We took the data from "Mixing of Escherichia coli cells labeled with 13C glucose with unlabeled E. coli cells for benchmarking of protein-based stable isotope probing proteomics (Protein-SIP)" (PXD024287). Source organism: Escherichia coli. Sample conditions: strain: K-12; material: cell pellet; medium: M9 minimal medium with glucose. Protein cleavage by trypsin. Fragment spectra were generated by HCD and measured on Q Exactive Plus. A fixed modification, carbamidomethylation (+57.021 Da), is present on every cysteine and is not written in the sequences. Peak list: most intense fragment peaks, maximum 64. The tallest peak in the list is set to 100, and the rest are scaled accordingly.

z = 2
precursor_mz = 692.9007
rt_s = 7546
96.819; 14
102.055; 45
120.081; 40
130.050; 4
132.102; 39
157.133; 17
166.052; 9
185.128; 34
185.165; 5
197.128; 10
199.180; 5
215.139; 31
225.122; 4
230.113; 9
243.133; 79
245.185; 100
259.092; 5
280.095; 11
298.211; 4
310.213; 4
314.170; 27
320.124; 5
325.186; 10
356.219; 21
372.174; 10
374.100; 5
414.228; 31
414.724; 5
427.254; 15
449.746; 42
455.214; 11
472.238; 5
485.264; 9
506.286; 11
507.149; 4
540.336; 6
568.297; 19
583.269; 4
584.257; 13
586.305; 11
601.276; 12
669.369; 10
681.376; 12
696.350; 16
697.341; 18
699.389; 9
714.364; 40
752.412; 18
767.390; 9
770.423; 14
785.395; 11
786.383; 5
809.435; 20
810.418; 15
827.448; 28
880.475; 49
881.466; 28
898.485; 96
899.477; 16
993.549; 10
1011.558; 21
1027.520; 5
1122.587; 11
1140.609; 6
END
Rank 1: QTIEELLALELL 99%
PTMs: none; Calculated mass: 1383.7861 Da; Precursor mass error: +0.5 ppm; Source protein: Diaminopimelate decarboxylase (lysA, P00861); Protein positions: 409-420; Species: Escherichia coli; Observed mass: 1383.787 Da
Peak assignments: 245.185 (y2), 898.485 (b8), 243.133 (IE internal), 880.475 (b8-H2O), 102.055 (immonium E), 714.364 (b6), 132.102 (y1), 185.128 (LA internal), 215.139 (TI internal), 827.448 (b7), 881.466 (b8-NH3), 314.170 (ALE internal), 356.219 (y3-H2O), 809.435 (b7-H2O), 697.341 (b6-NH3), 157.133 (LA-CO internal), 696.350 (b6-H2O), 427.254 (ELLA internal), 810.418 (b7-NH3), 584.257 (b5-NH3), 601.276 (b5), 455.214 (b4-NH3), 372.174 (IEE internal), 993.549 (b9-H2O), 325.186 (b3-H2O), 197.128 (TI-H2O internal), 230.113 (b2), 540.336 (y5-H2O), 1140.609 (b10), 259.092 (EE internal), 472.238 (b4), 225.122 (IE-H2O internal), 298.211 (LLA internal), 583.269 (b5-H2O)